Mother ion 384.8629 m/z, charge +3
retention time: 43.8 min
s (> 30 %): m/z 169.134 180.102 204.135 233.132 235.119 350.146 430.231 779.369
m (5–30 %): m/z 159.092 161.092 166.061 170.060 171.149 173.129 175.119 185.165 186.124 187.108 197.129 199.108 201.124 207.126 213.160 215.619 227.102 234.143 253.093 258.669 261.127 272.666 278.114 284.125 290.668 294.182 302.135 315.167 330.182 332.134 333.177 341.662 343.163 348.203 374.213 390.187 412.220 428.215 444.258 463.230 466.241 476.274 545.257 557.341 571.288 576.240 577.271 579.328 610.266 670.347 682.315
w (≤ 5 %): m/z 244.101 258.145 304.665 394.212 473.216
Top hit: IM[+15.9949]LPHDPEGK
Reliability: 99%
Mods: oxidation on M2; Elemental formula: C50H81N13O16S; Precursor mass error: +2.1 ppm; Intensity explained: 64%; Backbone bonds with an ion: 7 of 9; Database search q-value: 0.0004; Precursor neutral mass: 1151.567 Da; Order not shown by the fragments: I1-M2, G9-K10
Explained peaks: 186.124 -> y2-H2O; 187.108 -> y2-NH3; 197.129 -> b2-CH4SO; 199.108 -> PE-CO internal; 204.135 -> y2; 207.126 -> PH-CO internal; 215.619 -> y4++; 227.102 -> PE internal; 233.132 -> a2; 235.119 -> PH internal; 253.093 -> HD internal; 261.127 -> b2; 284.125 -> PEG internal; 304.665 -> b5++; 315.167 -> y3-H2O; 333.177 -> y3; 341.662 -> y6++; 348.203 -> LPH internal; 350.146 -> PHD internal; 374.213 -> b3; 390.187 -> y7++; 412.220 -> y4-H2O; 430.231 -> y4; 463.230 -> LPHD internal; 545.257 -> y5; 576.240 -> PHDPE internal; 682.315 -> y6; 779.369 -> y7

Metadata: The proteins were cleaved with trypsin. The experiment used Q Exactive as its mass spectrometer.